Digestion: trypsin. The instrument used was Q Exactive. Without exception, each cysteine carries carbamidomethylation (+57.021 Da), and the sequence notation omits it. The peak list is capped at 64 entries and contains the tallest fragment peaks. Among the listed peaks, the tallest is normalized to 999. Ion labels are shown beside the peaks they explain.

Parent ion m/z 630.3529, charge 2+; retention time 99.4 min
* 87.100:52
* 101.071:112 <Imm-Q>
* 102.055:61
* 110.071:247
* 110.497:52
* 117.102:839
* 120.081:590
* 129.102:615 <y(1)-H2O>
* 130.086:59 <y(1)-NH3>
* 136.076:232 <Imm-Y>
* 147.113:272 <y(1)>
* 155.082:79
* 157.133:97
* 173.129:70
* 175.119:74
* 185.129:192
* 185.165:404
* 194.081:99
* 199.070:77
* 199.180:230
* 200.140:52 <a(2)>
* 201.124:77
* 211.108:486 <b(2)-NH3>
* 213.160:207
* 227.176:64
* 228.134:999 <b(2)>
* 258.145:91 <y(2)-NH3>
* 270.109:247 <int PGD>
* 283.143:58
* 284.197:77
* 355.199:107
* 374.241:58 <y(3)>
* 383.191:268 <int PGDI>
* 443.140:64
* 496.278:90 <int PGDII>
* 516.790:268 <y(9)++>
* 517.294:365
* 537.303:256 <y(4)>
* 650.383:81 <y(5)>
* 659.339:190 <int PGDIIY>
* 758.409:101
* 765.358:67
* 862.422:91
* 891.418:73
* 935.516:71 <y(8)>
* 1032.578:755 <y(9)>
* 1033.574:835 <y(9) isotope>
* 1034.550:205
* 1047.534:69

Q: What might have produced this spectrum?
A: VQPGDIIYVQK
Probability correct: 0.99

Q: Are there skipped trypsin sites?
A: None.

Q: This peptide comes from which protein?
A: Translation elongation factor alpha (THAPSDRAFT_41829, B8C995, Thalassiosira pseudonana), residues 329 to 339; the same sequence is also encoded elsewhere (other genes: 1).